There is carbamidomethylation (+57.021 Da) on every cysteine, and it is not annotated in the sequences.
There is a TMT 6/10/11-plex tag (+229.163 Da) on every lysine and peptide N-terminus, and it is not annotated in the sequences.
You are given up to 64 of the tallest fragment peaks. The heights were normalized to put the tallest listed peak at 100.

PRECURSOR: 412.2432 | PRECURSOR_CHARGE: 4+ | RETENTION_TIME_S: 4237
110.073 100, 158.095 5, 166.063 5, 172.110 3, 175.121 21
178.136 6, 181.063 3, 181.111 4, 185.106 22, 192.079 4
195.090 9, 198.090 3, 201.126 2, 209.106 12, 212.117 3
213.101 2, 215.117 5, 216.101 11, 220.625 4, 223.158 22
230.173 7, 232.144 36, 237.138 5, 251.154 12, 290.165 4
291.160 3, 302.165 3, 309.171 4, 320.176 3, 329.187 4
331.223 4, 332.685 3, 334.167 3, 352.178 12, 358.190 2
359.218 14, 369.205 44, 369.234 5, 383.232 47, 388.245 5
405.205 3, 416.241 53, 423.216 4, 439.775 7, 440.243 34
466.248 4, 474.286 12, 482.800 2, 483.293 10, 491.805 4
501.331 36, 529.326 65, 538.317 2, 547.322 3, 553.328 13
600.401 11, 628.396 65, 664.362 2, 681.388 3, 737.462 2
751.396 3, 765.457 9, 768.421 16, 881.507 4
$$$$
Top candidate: EGLVHISQLAHGR
ID confidence: 99%
Close rivals: none in contention
Chemical formula: C69[13C]4H121N22[15N]O20
Monoisotopic mass: 1644.9263 Da
Error: +10.6 ppm
Matched intensity: 93%
Bonds covered: 12 of 12
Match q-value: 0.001
Protein match: Polyribonucleotide nucleotidyltransferase (pnp, B8FR00)
Order taken from the database: none
Peak labels: 175.121 y1, 232.144 y2, 369.205 y3, 185.106 y3^2, 440.243 y4, 220.625 y4^2, 553.328 y5, 681.388 y6, 768.421 y7, 881.507 y8, 359.218 b1, 416.241 b2, 529.326 b3, 628.396 b4, 765.457 b5, 383.232 b5^2, 439.775 b6^2, 483.293 b7^2, 547.322 b8^2, 158.095 y1-NH3, 215.117 y2-NH3, 352.178 y3-NH3, 423.216 y4-NH3, 664.362 y6-NH3, 332.685 y6-NH3^2, 751.396 y7-NH3, 474.286 b7-H2O^2, 538.317 b8-H2O^2, 331.223 a1, 388.245 a2, 501.331 a3, 600.401 a4, 737.462 a5, 181.111 int(AH-CO), 195.090 int(HG), 198.090 int(SQ-H2O), 201.126 int(IS), 209.106 int(AH), 216.101 int(SQ), 223.158 int(HI-CO), 237.138 int(VH), 251.154 int(HI), 329.187 int(ISQ), 466.248 int(HISQ), 110.073 Imm-H, 230.173 intact tag

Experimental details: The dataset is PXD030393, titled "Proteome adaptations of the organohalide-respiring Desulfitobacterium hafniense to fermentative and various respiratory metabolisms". The specimen is from Desulfitobacterium hafniense DCB-2. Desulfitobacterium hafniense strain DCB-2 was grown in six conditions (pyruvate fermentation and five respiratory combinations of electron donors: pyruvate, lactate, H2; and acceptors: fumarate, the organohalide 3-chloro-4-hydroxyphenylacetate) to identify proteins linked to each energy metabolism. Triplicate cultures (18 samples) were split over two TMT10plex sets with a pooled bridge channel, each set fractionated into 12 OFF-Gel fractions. Proteins were proteolysed with trypsin. The instrument was Orbitrap Fusion Lumos, and the fragmentation method was HCD.